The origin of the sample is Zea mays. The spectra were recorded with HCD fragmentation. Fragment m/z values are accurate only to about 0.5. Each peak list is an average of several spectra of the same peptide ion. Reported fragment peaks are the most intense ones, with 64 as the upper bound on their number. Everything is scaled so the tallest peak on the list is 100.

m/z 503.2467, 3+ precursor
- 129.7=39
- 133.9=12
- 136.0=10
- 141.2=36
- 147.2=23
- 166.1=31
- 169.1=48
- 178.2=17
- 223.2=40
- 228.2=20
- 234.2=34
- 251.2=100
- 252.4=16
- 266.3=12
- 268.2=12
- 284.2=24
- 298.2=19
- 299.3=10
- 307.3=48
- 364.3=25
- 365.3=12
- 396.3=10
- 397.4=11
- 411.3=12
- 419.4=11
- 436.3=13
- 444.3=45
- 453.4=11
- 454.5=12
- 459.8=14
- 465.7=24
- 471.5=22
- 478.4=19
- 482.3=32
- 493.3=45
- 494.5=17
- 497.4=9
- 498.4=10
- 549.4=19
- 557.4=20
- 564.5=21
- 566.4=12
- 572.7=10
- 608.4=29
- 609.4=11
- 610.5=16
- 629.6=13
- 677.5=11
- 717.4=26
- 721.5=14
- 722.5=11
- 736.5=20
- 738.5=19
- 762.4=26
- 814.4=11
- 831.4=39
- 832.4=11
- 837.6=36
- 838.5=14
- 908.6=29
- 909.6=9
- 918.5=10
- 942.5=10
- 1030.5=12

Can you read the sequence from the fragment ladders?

The precursor appears at m/z 503.2467 with charge 3+; its neutral mass is 1506.718 Da.

y series, C-terminal end first, starting from the mass of water plus a proton (19.018):
y1 147.2: +128.2 = K/Q
y ion 307.3: +160.1 = a gap, perhaps C + G
y ion 444.3: +137.0 = H
y ion 557.4: +113.1 = L/I
y ion 717.4: +160.0 = a gap, perhaps C + G
y ion 831.4: +114.0 = N
y ion 1030.5: +199.1 = a gap, perhaps A + K/Q
Beyond the last y ion, up to the whole peptide (MH+): 477.2 = residues not identified by this step

b ladder (N-terminus first), start = proton (1.007):
b2 251.2: +250.2 = a gap, perhaps C + F, or C + M(+15.99), or H + L/I, or S + Y
b3 364.3: +113.1 = L/I
b4 478.4: +114.1 = N
b5 549.4: +71.0 = A
b6 677.5: +128.1 = K/Q

Combined: [gap 250.2]LNA(K/Q)N[gap 160.0]LH[gap 160.1](K/Q). These steps give only the mass of each gap. Read L as L or I.

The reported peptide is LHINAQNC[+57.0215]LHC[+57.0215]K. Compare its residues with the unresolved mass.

250.2 Da is LH, whose residues add up to 250.143.
160.0 Da is C[+57.0215], whose residues add up to 160.031.
160.1 Da is C[+57.0215], whose residues add up to 160.031.
Its calculated mass is 1506.718 Da, and the precursor gives 1506.718.

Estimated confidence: 99%
Fragment matches:
- 251.2: b2
- 307.3: y2
- 444.3: y3
- 223.2: a2
- 831.4: y6
- 717.4: y5
- 364.3: b3
- 147.2: y1
- 557.4: y4
- 478.4: b4
- 549.4: b5
- 629.6: y10²⁺
- 1030.5: y8
- 832.4: y6 iso1
- 814.4: y6-NH3
- 677.5: b6
- 396.3: b7²⁺
- 942.5: y7-NH3
- 497.4: parent-H2O³⁺